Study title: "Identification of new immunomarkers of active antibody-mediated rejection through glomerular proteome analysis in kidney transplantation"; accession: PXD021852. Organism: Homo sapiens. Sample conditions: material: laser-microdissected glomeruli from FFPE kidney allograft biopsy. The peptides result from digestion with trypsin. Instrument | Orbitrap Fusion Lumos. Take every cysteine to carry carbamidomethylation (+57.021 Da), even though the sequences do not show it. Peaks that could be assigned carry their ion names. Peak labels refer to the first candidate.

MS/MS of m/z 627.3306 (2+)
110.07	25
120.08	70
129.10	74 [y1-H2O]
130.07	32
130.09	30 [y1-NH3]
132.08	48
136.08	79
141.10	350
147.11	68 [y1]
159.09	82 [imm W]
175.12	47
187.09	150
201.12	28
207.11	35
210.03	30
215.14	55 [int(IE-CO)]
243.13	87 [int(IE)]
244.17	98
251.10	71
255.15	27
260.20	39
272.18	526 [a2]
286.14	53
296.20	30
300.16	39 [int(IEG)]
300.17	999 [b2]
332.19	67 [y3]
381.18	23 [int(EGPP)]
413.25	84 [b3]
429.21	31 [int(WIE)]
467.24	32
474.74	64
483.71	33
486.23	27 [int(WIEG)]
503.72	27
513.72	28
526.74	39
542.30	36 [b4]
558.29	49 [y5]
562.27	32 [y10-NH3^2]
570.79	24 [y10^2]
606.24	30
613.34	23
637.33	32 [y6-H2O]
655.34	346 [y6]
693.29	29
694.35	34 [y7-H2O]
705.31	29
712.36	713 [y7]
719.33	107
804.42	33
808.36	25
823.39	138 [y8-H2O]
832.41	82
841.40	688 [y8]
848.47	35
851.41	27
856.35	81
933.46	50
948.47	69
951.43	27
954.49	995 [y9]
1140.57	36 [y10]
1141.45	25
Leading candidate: LWIEGPPEGQK [99%]
Modified residues: none
Elemental formula: C58H88N14O17
Cleavages seen: 8 of 10
Protein match: Nephrin (NPHS1, O60500)
Position in protein: 444-454
Taxon: Homo sapiens